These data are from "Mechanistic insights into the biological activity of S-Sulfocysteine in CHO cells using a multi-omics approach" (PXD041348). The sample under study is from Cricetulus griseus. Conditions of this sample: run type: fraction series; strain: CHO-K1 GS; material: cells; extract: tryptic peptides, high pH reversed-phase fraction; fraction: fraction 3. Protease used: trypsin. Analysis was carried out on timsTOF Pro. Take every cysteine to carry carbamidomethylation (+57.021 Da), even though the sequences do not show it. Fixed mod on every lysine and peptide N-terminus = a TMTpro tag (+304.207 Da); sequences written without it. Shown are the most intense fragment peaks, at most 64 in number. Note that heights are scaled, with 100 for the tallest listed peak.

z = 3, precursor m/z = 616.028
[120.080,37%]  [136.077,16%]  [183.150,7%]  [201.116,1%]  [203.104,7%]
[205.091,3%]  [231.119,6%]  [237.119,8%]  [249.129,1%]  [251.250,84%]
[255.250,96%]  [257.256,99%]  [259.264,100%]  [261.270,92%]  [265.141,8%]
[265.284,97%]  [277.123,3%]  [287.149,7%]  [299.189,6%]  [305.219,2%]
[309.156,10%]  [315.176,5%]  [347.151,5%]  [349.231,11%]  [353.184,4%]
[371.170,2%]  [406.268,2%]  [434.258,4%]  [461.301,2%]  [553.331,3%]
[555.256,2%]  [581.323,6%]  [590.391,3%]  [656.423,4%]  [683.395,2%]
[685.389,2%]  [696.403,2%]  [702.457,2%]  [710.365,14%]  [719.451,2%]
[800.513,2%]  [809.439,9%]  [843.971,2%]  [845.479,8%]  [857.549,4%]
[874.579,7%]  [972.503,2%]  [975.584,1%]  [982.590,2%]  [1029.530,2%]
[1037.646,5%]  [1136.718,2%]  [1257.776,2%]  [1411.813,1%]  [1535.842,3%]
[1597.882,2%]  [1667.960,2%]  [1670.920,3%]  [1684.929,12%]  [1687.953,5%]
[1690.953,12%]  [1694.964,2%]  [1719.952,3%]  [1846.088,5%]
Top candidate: EFEVYGPIKR
How sure: 90%
Modified residues: only the fixed ones | Calculated monoisotopic mass: 1845.0646 Da | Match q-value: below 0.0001 | Stretches of unproven order: P7-R10
Peak labels: imm(F) at 120.080, imm(Y) at 136.077, a1 at 406.268, b1 at 434.258, a2 at 553.331, b2 at 581.323, y2-NH3 at 590.391, b3 at 710.365, b4 at 809.439, y5-NH3 at 857.549, y5 at 874.579, b5 at 972.503, b6 at 1029.530, y6 at 1037.646, y7 at 1136.718, prec at 1846.088